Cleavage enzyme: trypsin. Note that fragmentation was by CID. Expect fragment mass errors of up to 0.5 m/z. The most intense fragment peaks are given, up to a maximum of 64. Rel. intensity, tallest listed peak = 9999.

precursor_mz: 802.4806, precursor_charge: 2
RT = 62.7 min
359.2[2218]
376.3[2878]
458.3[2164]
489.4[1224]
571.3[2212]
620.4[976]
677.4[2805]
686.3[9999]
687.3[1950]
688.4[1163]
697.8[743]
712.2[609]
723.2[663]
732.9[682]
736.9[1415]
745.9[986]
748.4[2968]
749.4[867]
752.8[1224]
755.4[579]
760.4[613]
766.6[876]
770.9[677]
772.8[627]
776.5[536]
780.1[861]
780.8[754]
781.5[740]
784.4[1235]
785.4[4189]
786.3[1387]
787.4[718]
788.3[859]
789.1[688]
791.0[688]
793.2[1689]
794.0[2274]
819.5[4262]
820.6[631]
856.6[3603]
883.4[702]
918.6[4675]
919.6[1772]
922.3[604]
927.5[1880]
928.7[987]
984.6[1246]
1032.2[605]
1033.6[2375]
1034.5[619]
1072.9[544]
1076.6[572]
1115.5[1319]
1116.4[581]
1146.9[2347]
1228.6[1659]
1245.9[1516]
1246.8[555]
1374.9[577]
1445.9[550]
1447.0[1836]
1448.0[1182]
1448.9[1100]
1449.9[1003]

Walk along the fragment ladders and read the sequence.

The precursor has m/z 802.4806 and charge 2+, which gives a neutral mass of 1602.947 Da.

For the y series, read from the C-terminus and start from water plus a proton (19.018):
y1 376.3: +357.3 = K(+229.16)
y2 489.4: +113.1 = L/I
y3 620.4: +131.0 = M
y4 677.4: +57.0 = G
y5 748.4: +71.0 = A
y6 819.5: +71.1 = A
y7 918.6: +99.1 = V
y8 1033.6: +115.0 = D
y9 1146.9: +113.3 = L/I
y10 1245.9: +99.0 = V
Between the last y ion and the whole peptide (MH+): 358.1 = E with the terminal +229.16

From a start of one proton (1.007), the b ions read from the N-terminal end:
b1 359.2: +358.2 = E with the terminal +229.16
b2 458.3: +99.1 = V
b3 571.3: +113.0 = L/I
b4 686.3: +115.0 = D
b5 785.4: +99.1 = V
b6 856.6: +71.2 = A
b7 927.5: +70.9 = A
b8 984.6: +57.1 = G
b9 1115.5: +130.9 = M
b10 1228.6: +113.1 = L/I
Delta (MH+ - H2O - last b): 357.3 = K(+229.16)

The matched peptide reads [+229.1629]-EVLDVAAGMIK[+229.1629] and has a calculated mass of 1602.942 Da. The masses do not tell L from I, so that choice is not read from the ladders.

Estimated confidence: confident, 99%
Peak labels:
- y1, 376.3
- y2, 489.4
- y3, 620.4
- y4, 677.4
- y5, 748.4
- y6, 819.5
- y7, 918.6
- y8, 1033.6
- y9, 1146.9
- y10, 1245.9
- b1, 359.2
- b2, 458.3
- b3, 571.3
- b4, 686.3
- b5, 785.4
- b6, 856.6
- b7, 927.5
- b8, 984.6
- b9, 1115.5
- b10, 1228.6
- b4 isotope, 687.3
- y5 isotope, 749.4
- b5 isotope, 786.3
- y6 isotope, 820.6
- y7 isotope, 919.6
- y8 isotope, 1034.5
- b9 isotope, 1116.4
- y10 isotope, 1246.8